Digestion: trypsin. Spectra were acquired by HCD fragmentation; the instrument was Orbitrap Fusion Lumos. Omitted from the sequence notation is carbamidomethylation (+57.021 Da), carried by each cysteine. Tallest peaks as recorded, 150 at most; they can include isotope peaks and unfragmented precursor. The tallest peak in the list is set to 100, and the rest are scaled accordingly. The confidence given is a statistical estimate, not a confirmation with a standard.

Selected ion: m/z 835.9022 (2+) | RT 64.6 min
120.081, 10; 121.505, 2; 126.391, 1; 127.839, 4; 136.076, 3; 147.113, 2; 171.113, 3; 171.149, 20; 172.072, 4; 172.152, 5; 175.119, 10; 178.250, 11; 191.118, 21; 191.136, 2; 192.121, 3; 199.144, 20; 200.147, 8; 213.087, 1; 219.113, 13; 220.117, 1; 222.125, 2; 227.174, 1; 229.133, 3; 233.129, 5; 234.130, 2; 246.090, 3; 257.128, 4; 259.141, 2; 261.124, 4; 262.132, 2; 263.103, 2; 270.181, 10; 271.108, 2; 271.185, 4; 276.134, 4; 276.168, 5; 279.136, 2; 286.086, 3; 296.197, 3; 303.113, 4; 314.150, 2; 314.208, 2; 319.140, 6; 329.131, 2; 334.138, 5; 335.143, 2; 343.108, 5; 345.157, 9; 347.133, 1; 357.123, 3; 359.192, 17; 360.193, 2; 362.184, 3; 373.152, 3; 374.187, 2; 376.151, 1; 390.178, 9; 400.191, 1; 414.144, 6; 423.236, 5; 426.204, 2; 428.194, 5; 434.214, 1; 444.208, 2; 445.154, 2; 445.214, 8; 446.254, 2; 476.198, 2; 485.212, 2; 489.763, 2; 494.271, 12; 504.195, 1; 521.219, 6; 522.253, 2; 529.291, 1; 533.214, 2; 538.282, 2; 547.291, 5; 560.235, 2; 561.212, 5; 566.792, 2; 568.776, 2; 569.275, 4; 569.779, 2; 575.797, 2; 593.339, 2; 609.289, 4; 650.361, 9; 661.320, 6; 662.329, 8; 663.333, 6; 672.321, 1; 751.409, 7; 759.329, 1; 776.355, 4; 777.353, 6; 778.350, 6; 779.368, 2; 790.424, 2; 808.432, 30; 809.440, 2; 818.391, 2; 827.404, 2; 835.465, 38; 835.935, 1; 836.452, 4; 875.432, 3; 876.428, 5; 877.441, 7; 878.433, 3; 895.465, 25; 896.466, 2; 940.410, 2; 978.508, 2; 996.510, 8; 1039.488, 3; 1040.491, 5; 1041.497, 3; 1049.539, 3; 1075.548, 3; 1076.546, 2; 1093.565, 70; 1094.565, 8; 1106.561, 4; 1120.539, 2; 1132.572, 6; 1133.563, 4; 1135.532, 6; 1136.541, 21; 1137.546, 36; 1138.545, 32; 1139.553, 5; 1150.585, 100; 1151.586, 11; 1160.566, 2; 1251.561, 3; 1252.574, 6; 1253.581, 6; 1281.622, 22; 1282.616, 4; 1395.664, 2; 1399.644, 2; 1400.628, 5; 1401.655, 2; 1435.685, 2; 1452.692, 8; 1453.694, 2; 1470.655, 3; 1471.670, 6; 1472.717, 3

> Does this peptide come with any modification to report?
No, nothing to report.

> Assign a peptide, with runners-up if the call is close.
AFGNMGPTSGTGVAFTR
Confidence: 0.99

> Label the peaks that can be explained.
y1 = 175.119 | y2 = 276.168 | y3 = 423.236 | y4 = 494.271 | y5 = 593.339 | y6 = 650.361 | y7 = 751.409 | y8 = 808.432 | y9 = 895.465 | y10 = 996.510 | y11 = 1093.565 | y11^2 = 547.291 | y12 = 1150.585 | y12^2 = 575.797 | y13 = 1281.622 | y15 = 1452.692 | b2 = 219.113 | b3 = 276.134 | b4 = 390.178 | b5 = 521.219 | y2-NH3 = 259.141 | y8-H2O = 790.424 | y9-NH3 = 878.433 | y10-H2O = 978.508 | y11-H2O = 1075.548 | y11-H2O^2 = 538.282 | y12-H2O = 1132.572 | y12-H2O^2 = 566.792 | b4-NH3 = 373.152 | b5-NH3 = 504.195 | b6-H2O = 560.235 | b6-NH3 = 561.212 | a2 = 191.118 | a4 = 362.184 | VA internal = 171.113 | GN internal = 172.072 | NM internal = 246.090 | GNM internal = 303.113 | FGN internal = 319.140 | PTSGT internal = 444.208 | F immonium = 120.081 | a2 isotope = 192.121 | b2 isotope = 220.117 | y8 isotope = 809.440 | y9 isotope = 896.466 | y11-H2O isotope = 1076.546 | y11 isotope = 1094.565 | y12 isotope = 1151.586 | y13 isotope = 1282.616 | y15 isotope = 1453.694

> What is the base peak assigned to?
The annotation at m/z 1150.585 is y12, which stands for the last 12 residues (GPTSGTGVAFTR), charge 1+.

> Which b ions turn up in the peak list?
b2, b3, b4 and b5.

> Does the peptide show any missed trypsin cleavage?
None were missed.

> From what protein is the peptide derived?
Pyruvate, phosphate dikinase (Moth_0607, Q2RKV2), residues 244 to 260; it is shared, with other genes numbering 1.